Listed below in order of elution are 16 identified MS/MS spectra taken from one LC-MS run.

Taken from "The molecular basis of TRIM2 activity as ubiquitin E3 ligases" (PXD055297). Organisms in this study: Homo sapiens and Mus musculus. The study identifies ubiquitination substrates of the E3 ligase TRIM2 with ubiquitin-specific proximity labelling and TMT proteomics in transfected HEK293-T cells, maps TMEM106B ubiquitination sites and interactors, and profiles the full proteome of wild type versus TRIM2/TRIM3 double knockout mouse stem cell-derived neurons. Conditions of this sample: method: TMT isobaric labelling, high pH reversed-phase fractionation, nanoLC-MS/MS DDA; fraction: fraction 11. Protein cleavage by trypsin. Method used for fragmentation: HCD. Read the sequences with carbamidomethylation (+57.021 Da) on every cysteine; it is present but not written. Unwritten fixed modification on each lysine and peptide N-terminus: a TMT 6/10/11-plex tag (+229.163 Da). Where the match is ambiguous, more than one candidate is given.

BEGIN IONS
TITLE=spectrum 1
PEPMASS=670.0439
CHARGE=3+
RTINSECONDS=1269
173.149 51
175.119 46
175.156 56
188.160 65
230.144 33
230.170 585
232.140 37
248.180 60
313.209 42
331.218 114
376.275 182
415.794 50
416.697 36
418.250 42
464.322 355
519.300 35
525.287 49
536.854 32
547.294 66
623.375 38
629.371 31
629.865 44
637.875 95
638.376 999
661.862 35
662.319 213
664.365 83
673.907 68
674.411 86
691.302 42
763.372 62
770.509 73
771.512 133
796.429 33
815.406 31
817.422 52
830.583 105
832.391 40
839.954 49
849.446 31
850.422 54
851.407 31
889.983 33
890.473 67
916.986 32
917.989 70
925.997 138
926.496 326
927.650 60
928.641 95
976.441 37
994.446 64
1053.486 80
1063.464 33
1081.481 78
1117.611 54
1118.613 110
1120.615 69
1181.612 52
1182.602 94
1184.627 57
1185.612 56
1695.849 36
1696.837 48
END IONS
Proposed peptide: TSEDTSSGSPPKK
Estimated confidence: 0.99
What each peak is: 230.170 -> intact tag; 464.322 -> y4^2+; 662.319 -> b4; 376.275 -> y1; 331.218 -> b1; 830.583 -> y3; 674.411 -> y9^2+ M+1; 664.365 -> parent-NH3^3+; 1053.486 -> a9; 1081.481 -> b9; 673.907 -> y9^2+; 547.294 -> b3; 994.446 -> b8; 763.372 -> b5; 927.650 -> y4; 415.794 -> y3^2+; 418.250 -> b2; 832.391 -> b6-H2O; 623.375 -> y8^2+; 976.441 -> b8-H2O; 519.300 -> a3; 1063.464 -> b9-H2O

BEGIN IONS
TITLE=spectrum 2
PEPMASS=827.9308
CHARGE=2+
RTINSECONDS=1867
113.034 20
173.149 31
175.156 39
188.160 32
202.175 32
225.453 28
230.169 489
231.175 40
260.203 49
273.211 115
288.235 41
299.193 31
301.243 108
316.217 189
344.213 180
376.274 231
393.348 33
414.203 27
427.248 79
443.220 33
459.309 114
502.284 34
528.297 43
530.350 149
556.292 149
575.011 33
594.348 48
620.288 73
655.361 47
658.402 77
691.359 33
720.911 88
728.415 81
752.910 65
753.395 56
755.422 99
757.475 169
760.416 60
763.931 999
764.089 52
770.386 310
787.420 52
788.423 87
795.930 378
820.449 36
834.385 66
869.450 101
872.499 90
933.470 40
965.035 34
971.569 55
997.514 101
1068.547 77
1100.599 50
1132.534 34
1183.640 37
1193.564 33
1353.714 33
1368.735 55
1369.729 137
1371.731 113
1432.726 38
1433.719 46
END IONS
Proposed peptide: NM[Oxidation]EVDVQAM[Oxidation]K
Estimated confidence: 0.90
What each peak is: 230.169 -> intact tag; 795.930 -> parent-CH4SO^2+; 770.386 -> b5-CH4SO; 376.274 -> y1; 316.217 -> a1; 344.213 -> b1; 757.475 -> y5-CH4SO; 556.292 -> b3-CH4SO; 530.350 -> y3-CH4SO; 459.309 -> y2-CH4SO; 997.514 -> b7-CH4SO; 869.450 -> b6-CH4SO; 872.499 -> y6-CH4SO; 427.248 -> b2-CH4SO; 1068.547 -> b8-CH4SO; 620.288 -> b3; 834.385 -> b5; 971.569 -> y7-CH4SO; 594.348 -> y3; 655.361 -> b4-CH4SO

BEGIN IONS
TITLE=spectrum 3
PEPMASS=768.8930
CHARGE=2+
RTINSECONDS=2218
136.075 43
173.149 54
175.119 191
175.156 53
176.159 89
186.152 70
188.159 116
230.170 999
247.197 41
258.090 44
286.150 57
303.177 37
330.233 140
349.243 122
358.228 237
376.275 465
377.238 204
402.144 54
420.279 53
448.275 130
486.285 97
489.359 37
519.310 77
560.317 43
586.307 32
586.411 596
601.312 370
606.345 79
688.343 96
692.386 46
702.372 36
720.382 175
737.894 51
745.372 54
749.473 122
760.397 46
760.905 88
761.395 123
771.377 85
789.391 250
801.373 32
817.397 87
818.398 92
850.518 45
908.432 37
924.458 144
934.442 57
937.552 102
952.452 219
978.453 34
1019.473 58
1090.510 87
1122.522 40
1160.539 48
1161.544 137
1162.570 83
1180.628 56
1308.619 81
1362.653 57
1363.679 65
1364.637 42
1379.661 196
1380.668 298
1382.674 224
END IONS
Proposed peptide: FAASNPCGSIQR
Estimated confidence: 0.99
What each peak is: 230.170 -> intact tag; 377.238 -> b1; 175.119 -> y1; 720.382 -> b5; 448.275 -> b2; 349.243 -> a1; 818.398 -> y7 M+1; 817.397 -> y7; 606.345 -> b4; 519.310 -> b3; 1362.653 -> b11; 286.150 -> y2-NH3; 420.279 -> a2; 1160.539 -> y11; 560.317 -> y5; 303.177 -> y2; 702.372 -> b5-H2O
Another precursor seems to contribute: QQDSTYPIK, 2+, precursor 769.44. Ions: 376.275 -> y1; 486.285 -> b2; 489.359 -> y2; 586.411 -> y3; 601.312 -> b3; 688.343 -> b4; 749.473 -> y4; 789.391 -> b5; 850.518 -> y5; 937.552 -> y6; 952.452 -> b6

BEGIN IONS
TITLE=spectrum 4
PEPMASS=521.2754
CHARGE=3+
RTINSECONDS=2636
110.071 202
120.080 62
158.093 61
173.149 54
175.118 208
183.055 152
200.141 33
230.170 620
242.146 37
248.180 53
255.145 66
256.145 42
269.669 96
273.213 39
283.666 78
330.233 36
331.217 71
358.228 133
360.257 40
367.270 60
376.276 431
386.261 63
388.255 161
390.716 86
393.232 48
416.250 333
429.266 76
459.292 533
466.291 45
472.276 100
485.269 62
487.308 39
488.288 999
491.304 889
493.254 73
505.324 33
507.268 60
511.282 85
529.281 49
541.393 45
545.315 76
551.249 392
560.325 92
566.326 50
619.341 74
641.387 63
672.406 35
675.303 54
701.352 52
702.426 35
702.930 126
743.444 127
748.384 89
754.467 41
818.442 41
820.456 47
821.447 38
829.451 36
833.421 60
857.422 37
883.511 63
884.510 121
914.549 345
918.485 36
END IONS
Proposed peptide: QNFEIGHNFAR
Estimated confidence: 0.90
What each peak is: 230.170 -> intact tag; 175.118 -> y1; 110.071 -> immonium H; 358.228 -> b1; 472.276 -> b2; 748.384 -> b4; 619.341 -> b3; 120.080 -> immonium F; 158.093 -> y1-NH3; 507.268 -> y4; 701.352 -> y6; 393.232 -> y3; 918.485 -> b6; 330.233 -> a1

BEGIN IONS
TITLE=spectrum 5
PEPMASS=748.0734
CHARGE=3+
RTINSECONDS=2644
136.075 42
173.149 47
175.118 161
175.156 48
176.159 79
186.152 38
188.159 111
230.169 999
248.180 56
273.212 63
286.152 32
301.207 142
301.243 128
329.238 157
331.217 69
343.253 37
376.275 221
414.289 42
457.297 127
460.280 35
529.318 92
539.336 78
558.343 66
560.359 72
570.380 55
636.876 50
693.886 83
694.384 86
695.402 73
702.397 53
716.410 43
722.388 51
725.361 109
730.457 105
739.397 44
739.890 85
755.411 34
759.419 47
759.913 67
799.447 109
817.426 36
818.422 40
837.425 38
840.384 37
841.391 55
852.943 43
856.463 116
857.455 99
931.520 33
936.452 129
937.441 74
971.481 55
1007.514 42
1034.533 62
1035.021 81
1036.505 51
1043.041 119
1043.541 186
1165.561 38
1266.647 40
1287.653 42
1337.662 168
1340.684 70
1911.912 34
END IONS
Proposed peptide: VQINDKDDTSEYK
Estimated confidence: 0.90
What each peak is: 230.169 -> intact tag; 376.275 -> y1; 329.238 -> b1; 301.243 -> a1; 457.297 -> b2; 856.463 -> y5; 799.447 -> b5; 694.384 -> b8^2+ M+1; 693.886 -> b8^2+; 539.336 -> y2; 971.481 -> y6; 570.380 -> b3; 722.388 -> y8^2+; 136.075 -> immonium Y; 755.411 -> y4

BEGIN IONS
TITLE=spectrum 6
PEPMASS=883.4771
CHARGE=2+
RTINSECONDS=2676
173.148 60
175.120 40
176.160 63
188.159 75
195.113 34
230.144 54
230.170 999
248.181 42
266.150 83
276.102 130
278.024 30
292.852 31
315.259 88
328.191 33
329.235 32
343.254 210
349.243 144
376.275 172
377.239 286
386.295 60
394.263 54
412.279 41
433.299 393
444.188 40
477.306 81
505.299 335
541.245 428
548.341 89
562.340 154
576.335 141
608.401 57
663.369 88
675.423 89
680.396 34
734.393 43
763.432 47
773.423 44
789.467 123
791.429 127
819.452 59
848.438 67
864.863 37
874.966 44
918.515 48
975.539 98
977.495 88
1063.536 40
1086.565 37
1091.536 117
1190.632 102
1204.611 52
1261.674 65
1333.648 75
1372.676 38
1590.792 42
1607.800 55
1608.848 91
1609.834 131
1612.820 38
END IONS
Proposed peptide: FQASQGENLEGK
Estimated confidence: 0.99
What each peak is: 230.170 -> intact tag; 433.299 -> y2; 505.299 -> b2; 377.239 -> b1; 376.275 -> y1; 562.340 -> y3; 349.243 -> a1; 576.335 -> b3; 791.429 -> b5; 789.467 -> y5; 1091.536 -> b8; 1190.632 -> y9; 975.539 -> y7; 548.341 -> a3; 675.423 -> y4; 977.495 -> b7; 663.369 -> b4; 477.306 -> a2; 1333.648 -> b10; 848.438 -> b6; 1261.674 -> y10; 1204.611 -> b9; 918.515 -> y6; 763.432 -> a5; 874.966 -> parent-NH3^2+; 773.423 -> b5-H2O; 1063.536 -> a8; 1372.676 -> b11-H2O; 1086.565 -> y8-NH3

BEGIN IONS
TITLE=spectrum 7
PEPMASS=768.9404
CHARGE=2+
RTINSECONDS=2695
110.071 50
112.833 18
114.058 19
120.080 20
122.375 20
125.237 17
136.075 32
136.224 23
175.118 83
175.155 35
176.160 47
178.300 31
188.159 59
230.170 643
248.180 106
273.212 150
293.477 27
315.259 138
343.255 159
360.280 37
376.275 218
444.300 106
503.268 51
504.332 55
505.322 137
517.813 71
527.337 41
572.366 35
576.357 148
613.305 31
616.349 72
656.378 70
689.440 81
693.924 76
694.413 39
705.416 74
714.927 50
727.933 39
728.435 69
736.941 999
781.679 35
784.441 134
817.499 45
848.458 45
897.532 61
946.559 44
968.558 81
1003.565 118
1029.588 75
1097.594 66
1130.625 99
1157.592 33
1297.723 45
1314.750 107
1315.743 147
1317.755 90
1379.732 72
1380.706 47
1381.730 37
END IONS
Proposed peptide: LTM[Oxidation]EQIAEK
Estimated confidence: 0.99
What each peak is: 736.941 -> parent-CH4SO^2+; 230.170 -> intact tag; 376.275 -> y1; 343.255 -> b1; 576.357 -> y3; 315.259 -> a1; 505.322 -> y2; 784.441 -> b5-CH4SO; 444.300 -> b2; 1130.625 -> y8-CH4SO; 968.558 -> b7-CH4SO; 689.440 -> y4; 656.378 -> b4-CH4SO; 897.532 -> b6-CH4SO; 817.499 -> y5; 527.337 -> b3-CH4SO

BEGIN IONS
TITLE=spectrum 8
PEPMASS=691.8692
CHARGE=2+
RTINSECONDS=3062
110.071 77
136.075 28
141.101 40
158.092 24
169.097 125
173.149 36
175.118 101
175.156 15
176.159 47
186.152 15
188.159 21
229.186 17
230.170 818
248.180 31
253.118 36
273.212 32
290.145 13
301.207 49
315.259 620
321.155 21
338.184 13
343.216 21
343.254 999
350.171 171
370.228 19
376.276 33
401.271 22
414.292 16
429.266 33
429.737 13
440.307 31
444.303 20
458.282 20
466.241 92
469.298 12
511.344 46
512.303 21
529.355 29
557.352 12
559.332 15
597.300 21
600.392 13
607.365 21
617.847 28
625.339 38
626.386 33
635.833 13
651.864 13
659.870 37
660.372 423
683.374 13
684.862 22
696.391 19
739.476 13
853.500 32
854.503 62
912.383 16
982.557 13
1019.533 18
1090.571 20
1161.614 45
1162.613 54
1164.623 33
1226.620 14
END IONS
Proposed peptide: AQM[Oxidation]LLDQYR
Estimated confidence: 0.90
What each peak is: 230.170 -> intact tag; 175.118 -> y1; 466.241 -> y3; 301.207 -> b1; 659.870 -> parent-CH4SO^2+; 429.266 -> b2; 273.212 -> a1; 853.500 -> b6-CH4SO; 136.075 -> immonium Y; 158.092 -> y1-NH3; 401.271 -> a2; 321.155 -> y2-NH3; 512.303 -> b3-CH4SO; 338.184 -> y2

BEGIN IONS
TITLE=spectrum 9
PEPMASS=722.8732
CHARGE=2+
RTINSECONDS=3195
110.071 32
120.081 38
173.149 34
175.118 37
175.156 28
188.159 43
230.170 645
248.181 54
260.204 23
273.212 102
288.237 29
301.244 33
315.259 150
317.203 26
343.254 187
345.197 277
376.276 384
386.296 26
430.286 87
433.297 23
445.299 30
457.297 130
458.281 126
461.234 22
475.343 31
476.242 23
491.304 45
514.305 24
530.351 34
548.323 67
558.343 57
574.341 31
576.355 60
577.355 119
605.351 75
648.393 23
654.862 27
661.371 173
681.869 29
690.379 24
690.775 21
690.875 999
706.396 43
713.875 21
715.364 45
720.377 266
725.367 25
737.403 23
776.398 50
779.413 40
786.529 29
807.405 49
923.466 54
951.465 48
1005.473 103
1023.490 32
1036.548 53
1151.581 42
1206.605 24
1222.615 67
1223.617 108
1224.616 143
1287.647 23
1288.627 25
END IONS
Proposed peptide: DLFDSM[Oxidation]DK
Estimated confidence: 0.99
What each peak is: 690.875 -> parent-CH4SO^2+; 230.170 -> intact tag; 376.276 -> y1; 345.197 -> b1; 720.377 -> b4; 661.371 -> y4-CH4SO; 458.281 -> b2; 577.355 -> a3; 1005.473 -> b7-CH4SO; 430.286 -> a2; 605.351 -> b3; 923.466 -> y6-CH4SO; 1036.548 -> y7-CH4SO; 776.398 -> y5-CH4SO; 807.405 -> b5; 491.304 -> y2; 779.413 -> a5; 120.081 -> immonium F; 574.341 -> y3-CH4SO; 317.203 -> a1; 725.367 -> y4; 713.875 -> parent-H2O^2+

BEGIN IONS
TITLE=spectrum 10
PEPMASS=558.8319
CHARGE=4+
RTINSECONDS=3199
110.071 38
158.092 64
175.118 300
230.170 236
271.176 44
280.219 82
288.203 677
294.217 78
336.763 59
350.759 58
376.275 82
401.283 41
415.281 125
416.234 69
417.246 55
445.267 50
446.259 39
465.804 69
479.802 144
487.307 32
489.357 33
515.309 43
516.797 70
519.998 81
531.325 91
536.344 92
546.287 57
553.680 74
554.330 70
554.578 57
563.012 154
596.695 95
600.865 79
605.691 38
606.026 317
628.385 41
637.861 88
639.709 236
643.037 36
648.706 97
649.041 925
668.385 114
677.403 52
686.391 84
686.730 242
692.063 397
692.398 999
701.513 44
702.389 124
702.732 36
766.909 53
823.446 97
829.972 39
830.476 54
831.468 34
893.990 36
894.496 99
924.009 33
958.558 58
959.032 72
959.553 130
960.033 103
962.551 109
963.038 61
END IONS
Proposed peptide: KLEELEKEEELR
Estimated confidence: 0.99
What each peak is: 649.041 -> b10^3+; 288.203 -> y2; 606.026 -> b9^3+; 175.118 -> y1; 686.730 -> b11^3+; 230.170 -> intact tag; 563.012 -> b8^3+; 479.802 -> b4^2+; 415.281 -> b3^2+; 702.389 -> y9^2+; 823.446 -> y11^2+; 536.344 -> b5^2+; 637.861 -> y8^2+; 519.998 -> b7^3+; 600.865 -> b6^2+; 294.217 -> b1^2+; 516.797 -> y6^2+; 554.330 -> parent-H2O^4+; 158.092 -> y1-NH3; 350.759 -> b2^2+; 554.578 -> parent-NH3^4+; 546.287 -> y4; 417.246 -> y3; 766.909 -> y10^2+; 271.176 -> y2-NH3; 487.307 -> int(EK)

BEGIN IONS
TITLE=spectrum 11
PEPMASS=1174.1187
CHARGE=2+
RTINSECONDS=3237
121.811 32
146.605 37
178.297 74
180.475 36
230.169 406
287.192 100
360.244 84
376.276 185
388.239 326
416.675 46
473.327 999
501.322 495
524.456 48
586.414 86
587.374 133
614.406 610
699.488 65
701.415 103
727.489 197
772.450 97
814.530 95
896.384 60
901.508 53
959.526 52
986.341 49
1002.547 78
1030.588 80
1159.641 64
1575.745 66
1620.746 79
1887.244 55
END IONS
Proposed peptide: GTILISSEEGETEANNPK
Estimated confidence: 0.99
What each peak is: 473.327 -> y2; 614.406 -> b4; 501.322 -> b3; 230.169 -> intact tag; 388.239 -> b2; 727.489 -> b5; 376.276 -> y1; 587.374 -> y3; 701.415 -> y4; 287.192 -> b1; 772.450 -> y5; 814.530 -> b6; 586.414 -> a4; 360.244 -> a2; 1030.588 -> b8; 1620.746 -> y13; 1002.547 -> y7; 1159.641 -> b9

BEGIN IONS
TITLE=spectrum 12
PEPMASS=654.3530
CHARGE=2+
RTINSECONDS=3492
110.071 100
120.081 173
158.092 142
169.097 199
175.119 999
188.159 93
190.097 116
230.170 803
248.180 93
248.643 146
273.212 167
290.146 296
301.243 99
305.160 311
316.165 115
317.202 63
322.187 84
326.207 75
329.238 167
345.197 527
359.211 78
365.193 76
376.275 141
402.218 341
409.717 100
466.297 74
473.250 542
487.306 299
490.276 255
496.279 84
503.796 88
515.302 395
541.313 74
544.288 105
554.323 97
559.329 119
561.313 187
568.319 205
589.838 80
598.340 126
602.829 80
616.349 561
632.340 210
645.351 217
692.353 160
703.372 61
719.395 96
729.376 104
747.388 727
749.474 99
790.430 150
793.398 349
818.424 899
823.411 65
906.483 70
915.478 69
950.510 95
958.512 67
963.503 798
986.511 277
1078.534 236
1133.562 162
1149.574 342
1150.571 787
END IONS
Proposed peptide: DGITMAPAFR
Estimated confidence: 0.99
What each peak is: 175.119 -> y1; 818.424 -> b6; 230.170 -> intact tag; 963.503 -> y9; 747.388 -> b5; 616.349 -> b4; 473.250 -> y4-NH3; 345.197 -> b1; 515.302 -> b3; 793.398 -> y7; 402.218 -> b2; 305.160 -> y2-NH3; 487.306 -> a3; 986.511 -> b8; 490.276 -> y4; 645.351 -> parent-H2O^2+; 169.097 -> int(AP); 561.313 -> y5; 120.081 -> immonium F; 692.353 -> y6; 790.430 -> a6; 158.092 -> y1-NH3; 598.340 -> b4-H2O; 316.165 -> int(PAF); 544.288 -> y5-NH3; 729.376 -> b5-H2O; 719.395 -> a5; 322.187 -> y2; 906.483 -> y8; 915.478 -> b7; 317.202 -> a1

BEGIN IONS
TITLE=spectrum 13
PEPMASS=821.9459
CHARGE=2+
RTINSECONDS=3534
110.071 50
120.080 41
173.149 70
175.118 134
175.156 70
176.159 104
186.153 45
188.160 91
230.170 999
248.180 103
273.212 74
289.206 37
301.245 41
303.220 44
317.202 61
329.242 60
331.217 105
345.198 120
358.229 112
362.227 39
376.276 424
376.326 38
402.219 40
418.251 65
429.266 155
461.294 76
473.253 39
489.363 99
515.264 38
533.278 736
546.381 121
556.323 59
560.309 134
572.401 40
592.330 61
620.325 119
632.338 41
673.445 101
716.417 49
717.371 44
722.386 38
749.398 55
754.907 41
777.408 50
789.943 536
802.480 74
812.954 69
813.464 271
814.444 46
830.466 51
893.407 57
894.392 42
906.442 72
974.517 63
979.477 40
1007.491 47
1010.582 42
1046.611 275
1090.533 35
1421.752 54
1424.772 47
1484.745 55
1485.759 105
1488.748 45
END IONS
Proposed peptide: TSDPFETM[Oxidation]LK
Estimated confidence: 0.99
What each peak is: 230.170 -> intact tag; 533.278 -> b3; 789.943 -> parent-CH4SO^2+; 376.276 -> y1; 1046.611 -> y7-CH4SO; 331.217 -> b1; 673.445 -> y4-CH4SO; 489.363 -> y2; 906.442 -> b6; 418.251 -> b2; 777.408 -> b5; 1007.491 -> b7; 303.220 -> a1; 120.080 -> immonium F; 572.401 -> y3-CH4SO; 515.264 -> b3-H2O; 1090.533 -> b8-CH4SO

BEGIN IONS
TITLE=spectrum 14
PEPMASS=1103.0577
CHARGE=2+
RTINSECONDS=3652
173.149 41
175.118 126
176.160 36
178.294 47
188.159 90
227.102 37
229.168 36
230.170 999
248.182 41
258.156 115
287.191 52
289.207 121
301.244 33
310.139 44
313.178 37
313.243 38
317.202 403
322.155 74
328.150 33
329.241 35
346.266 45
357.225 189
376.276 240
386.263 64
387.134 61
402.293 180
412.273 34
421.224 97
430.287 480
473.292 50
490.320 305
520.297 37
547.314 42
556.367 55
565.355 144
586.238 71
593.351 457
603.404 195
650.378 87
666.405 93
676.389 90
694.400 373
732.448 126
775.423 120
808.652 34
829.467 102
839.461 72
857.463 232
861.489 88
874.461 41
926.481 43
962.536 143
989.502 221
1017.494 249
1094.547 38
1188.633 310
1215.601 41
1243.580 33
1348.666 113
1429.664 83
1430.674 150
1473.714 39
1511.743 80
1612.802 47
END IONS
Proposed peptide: SLYTYCPETEEINK
Estimated confidence: 0.99
What each peak is: 230.170 -> intact tag; 430.287 -> b2; 593.351 -> b3; 317.202 -> b1; 694.400 -> b4; 1188.633 -> y8; 490.320 -> y2; 1017.494 -> b6; 376.276 -> y1; 857.463 -> b5; 989.502 -> a6; 603.404 -> y3; 402.293 -> a2; 565.355 -> a3; 962.536 -> y6; 732.448 -> y4; 289.207 -> a1; 1348.666 -> y9; 829.467 -> a5; 666.405 -> a4; 676.389 -> b4-H2O; 861.489 -> y5; 586.238 -> int(PETEE); 387.134 -> int(CPE); 473.292 -> y2-NH3; 310.139 -> int(PET-H2O); 1215.601 -> a8; 1094.547 -> parent-NH3^2+; 227.102 -> int(PE); 412.273 -> b2-H2O; 328.150 -> int(PET); 1243.580 -> b8

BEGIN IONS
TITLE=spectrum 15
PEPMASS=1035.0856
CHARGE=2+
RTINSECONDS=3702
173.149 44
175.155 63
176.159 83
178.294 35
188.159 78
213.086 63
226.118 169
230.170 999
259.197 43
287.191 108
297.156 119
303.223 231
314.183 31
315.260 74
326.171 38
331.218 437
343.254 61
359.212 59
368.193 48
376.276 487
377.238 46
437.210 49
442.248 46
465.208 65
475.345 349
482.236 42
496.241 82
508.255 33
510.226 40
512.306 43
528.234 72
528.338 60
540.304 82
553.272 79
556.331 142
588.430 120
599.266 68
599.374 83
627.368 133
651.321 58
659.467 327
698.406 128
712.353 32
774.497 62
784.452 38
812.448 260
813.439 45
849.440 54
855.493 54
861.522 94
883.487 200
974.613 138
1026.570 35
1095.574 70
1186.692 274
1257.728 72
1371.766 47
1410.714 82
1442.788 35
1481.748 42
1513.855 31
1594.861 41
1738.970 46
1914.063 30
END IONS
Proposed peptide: TPQAANAPDLSDAIVK
Estimated confidence: 0.99
What each peak is: 230.170 -> intact tag; 376.276 -> y1; 331.218 -> b1; 475.345 -> y2; 659.467 -> y4; 1186.692 -> y9; 812.448 -> b6; 303.223 -> a1; 883.487 -> b7; 226.118 -> int(PQ); 556.331 -> b3; 974.613 -> y7; 627.368 -> b4; 698.406 -> b5; 588.430 -> y3; 297.156 -> int(PQA); 861.522 -> y6; 599.374 -> a4; 1410.714 -> b12; 553.272 -> int(PQAANA); 1257.728 -> y10; 528.234 -> int(PDLSD); 1095.574 -> b9; 599.266 -> int(PDLSDA); 213.086 -> int(PD); 774.497 -> y5; 528.338 -> a3; 855.493 -> a7; 368.193 -> int(PQAA); 1371.766 -> y11; 1738.970 -> y15; 482.236 -> int(PQAAN); 1481.748 -> b13; 326.171 -> int(PDL); 784.452 -> a6; 1026.570 -> parent-NH3^2+; 1513.855 -> y13

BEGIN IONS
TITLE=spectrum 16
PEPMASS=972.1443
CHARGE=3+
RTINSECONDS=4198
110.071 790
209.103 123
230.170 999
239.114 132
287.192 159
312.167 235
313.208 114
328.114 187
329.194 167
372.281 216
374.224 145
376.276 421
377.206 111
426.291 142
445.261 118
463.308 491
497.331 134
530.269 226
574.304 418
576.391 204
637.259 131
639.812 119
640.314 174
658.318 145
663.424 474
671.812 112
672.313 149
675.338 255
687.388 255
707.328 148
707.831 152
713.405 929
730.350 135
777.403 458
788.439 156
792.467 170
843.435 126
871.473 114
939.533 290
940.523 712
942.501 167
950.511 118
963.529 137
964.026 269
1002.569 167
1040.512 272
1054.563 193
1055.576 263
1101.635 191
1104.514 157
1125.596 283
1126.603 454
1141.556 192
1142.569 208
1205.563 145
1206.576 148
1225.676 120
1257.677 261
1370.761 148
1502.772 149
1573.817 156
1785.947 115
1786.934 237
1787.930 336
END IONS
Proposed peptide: M[Oxidation]IATDPDDTHAYNVADFESLSK
Estimated confidence: 0.99
What each peak is: 230.170 -> intact tag; 713.405 -> b5-CH4SO; 110.071 -> immonium H; 463.308 -> y2; 663.424 -> y4; 777.403 -> b5; 376.276 -> y1; 939.533 -> y6; 1125.596 -> y8; 1040.512 -> b8-CH4SO; 1142.569 -> b9-CH4SO M+1; 576.391 -> y3; 1054.563 -> y7; 1141.556 -> b9-CH4SO; 328.114 -> int(DPD); 792.467 -> y5; 1104.514 -> b8; 707.831 -> b11^2+ M+1; 672.313 -> b10^2+ M+1; 707.328 -> b11^2+; 1206.576 -> b9 M+1; 1205.563 -> b9; 426.291 -> b2-CH4SO; 497.331 -> b3-CH4SO; 637.259 -> int(PDDTHA); 671.812 -> b10^2+; 377.206 -> b1
Another precursor seems to contribute: GSAEITTLVLAENSPGR, 2+, precursor 972.53. Ions: 329.194 -> y3; 374.224 -> b2; 445.261 -> b3; 530.269 -> y5; 574.304 -> b4; 687.388 -> b5; 730.350 -> y7; 788.439 -> b6; 843.435 -> y8; 942.501 -> y9; 1002.569 -> b8; 1101.635 -> b9; 1257.677 -> y12; 1370.761 -> y13